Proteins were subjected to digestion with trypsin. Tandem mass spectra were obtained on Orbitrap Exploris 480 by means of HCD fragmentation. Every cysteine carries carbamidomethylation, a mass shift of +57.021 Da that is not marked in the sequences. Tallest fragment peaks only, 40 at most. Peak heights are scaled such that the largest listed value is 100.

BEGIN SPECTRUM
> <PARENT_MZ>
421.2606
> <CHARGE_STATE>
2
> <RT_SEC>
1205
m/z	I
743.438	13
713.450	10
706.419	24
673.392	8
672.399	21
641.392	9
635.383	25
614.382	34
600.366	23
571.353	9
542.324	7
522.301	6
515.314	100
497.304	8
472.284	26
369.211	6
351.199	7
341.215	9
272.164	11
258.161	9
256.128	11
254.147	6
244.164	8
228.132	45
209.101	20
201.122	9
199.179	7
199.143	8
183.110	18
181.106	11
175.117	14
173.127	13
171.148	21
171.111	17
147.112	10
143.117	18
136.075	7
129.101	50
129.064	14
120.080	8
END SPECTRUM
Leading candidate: GAVVPGTIK
Assignment confidence: 0.98
Modifications: none; Chemical formula: C38H68N10O11; Calculated monoisotopic mass: 840.5069 Da; Precursor mass error: -0.3 ppm; Matched intensity: 46%; Backbone bonds with an ion: 4 of 8
Peak identities:
m/z 515.31: y5
m/z 129.10: y1-H2O
m/z 228.13: b3
m/z 614.38: y6
m/z 129.06: b2
m/z 256.13: PGT internal
m/z 713.45: y7
m/z 147.11: y1
m/z 258.16: y5++
m/z 201.12: y4-NH3++
m/z 497.30: y5-H2O
m/z 369.21: PGTI internal
m/z 254.15: VPG internal